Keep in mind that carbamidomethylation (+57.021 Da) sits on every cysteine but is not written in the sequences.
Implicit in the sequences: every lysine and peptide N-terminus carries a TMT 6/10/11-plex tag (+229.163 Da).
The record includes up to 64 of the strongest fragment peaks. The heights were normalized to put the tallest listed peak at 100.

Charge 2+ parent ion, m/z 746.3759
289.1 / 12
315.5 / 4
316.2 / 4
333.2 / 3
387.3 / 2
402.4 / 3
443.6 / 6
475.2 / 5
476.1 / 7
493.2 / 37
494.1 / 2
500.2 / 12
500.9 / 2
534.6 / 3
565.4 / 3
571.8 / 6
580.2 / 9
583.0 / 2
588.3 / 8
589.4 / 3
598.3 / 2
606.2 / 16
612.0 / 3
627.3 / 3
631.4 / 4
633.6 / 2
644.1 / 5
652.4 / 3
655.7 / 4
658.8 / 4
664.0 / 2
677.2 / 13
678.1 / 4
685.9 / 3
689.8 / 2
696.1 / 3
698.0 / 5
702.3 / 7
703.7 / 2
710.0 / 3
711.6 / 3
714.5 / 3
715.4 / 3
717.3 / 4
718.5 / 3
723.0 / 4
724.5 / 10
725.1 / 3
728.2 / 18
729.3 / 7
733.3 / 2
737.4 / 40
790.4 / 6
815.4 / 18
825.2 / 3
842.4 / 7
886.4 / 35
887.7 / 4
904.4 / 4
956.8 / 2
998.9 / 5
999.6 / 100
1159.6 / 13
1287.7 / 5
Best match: ETGANLAICQW
P(correct): 0.99
Mass error: -1.2 ppm | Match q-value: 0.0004 | From protein: T-complex protein 1 subunit epsilon (Cct5, Q68FQ0) | Residues: 294-304 | Protein's organism: Rattus norvegicus | Measured neutral mass: 1490.737 Da | Residues the ladder does not order: E1-A4
Fragment matches:
316.2 → y2-17
333.2 → y2
475.2 → y3-18
476.1 → y3-17
493.2 → y3
494.1 → y3 iso1
588.3 → b4
589.4 → b4 iso1
606.2 → y4
677.2 → y5
678.1 → y5 iso1
702.3 → b5
737.4 → precursor-18^2+
790.4 → y6
815.4 → b6
886.4 → b7
904.4 → y7
999.6 → b8
1159.6 → b9
1287.7 → b10

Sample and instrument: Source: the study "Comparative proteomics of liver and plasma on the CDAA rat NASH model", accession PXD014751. The biological material was derived from Rattus norvegicus. Sample conditions: strain: Han Wistar (RjHan:WI); time: 12 weeks on diet; diet: CDAA and CSAA animals mixed in one TMT plex. Proteins were subjected to digestion with trypsin. The peptide ions were fragmented by CID; the mass spectrometer was Orbitrap Fusion Lumos. MS2 resolution: low (0.5 m/z tolerance).